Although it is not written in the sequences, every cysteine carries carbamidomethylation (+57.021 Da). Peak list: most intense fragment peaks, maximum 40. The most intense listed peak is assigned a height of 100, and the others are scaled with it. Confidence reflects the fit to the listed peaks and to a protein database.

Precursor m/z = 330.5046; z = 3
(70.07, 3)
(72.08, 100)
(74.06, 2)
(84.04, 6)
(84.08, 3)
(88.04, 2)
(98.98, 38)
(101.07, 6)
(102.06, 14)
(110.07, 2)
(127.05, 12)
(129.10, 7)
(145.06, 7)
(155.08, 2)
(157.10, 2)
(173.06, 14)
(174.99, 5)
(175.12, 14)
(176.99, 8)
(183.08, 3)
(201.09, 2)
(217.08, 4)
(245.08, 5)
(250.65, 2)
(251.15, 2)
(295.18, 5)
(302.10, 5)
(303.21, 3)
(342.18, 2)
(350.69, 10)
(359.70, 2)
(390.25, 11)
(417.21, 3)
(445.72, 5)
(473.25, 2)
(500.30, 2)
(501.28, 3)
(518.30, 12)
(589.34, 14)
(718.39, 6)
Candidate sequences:
1. VGDEAQSKR (confidence 0.99)
Mods: none | Molecular formula: C39H68N14O16 | Calculated mass: 988.4938 Da | Share of listed intensity explained: 78% | Observed mass: 988.492 Da | Termini: one end was not made by the enzyme | Residues whose order the peaks leave open: none
Assignments: y1 175.12, y2 303.21, y3 390.25, y4 518.30, y5 589.34, y5²⁺ 295.18, y6 718.39, y6²⁺ 359.70, y7²⁺ 417.21, y8²⁺ 445.72, b2 157.10, y4-H2O 500.30, y4-NH3 501.28, y4-H2O²⁺ 250.65, y6-H2O²⁺ 350.69, a2 129.10, internal-GD-CO 145.06, internal-GD 173.06, internal-EA-H2O 183.08, internal-EA 201.09, internal-DE-CO 217.08, internal-DE 245.08, internal-GDE 302.10, imm V 72.08, imm E-H2O 84.04, imm K-NH3 84.08, imm D 88.04, imm Q 101.07, imm E 102.06

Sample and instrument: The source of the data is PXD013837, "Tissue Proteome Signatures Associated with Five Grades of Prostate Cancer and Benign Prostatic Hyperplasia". Organism: Homo sapiens. Sample details: material: prostate tissue; clinical group: benign prostatic hyperplasia. Digestion was done with trypsin. The mass spectrometer used was Q Exactive, with HCD as the fragmentation method.